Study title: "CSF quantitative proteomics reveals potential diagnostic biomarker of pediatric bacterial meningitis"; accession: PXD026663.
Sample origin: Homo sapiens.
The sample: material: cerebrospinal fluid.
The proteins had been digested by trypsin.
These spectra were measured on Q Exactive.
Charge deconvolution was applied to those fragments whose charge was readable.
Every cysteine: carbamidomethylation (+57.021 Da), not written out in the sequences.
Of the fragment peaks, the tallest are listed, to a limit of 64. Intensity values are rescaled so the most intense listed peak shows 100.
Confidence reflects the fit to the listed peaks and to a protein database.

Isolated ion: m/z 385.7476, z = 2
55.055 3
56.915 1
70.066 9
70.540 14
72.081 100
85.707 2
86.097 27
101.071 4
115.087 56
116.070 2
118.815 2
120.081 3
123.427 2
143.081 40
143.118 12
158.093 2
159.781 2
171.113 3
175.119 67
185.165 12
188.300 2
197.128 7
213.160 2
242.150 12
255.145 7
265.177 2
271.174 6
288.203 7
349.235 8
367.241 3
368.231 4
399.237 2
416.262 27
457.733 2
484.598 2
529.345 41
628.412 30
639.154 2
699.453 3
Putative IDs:
1) AAVLQLR	50%
2) AAVLQIR	50%
Observed mass: 769.481 Da
Marked peaks for the first candidate: {"72.081": "Imm-V", "86.097": "Imm-L/I", "101.071": "Imm-Q", "115.087": "a(2)", "143.081": "b(2)", "143.118": "internal-AV-CO", "158.093": "y(1)-NH3", "171.113": "internal-AV", "175.119": "y(1)", "185.165": "internal-VL-CO", "213.160": "internal-VL", "242.150": "b(3)", "265.177": "y(4)++", "271.174": "y(2)-NH3", "288.203": "y(2)", "399.237": "y(3)-NH3", "416.262": "y(3)", "529.345": "y(4)", "628.412": "y(5)", "699.453": "y(6)"}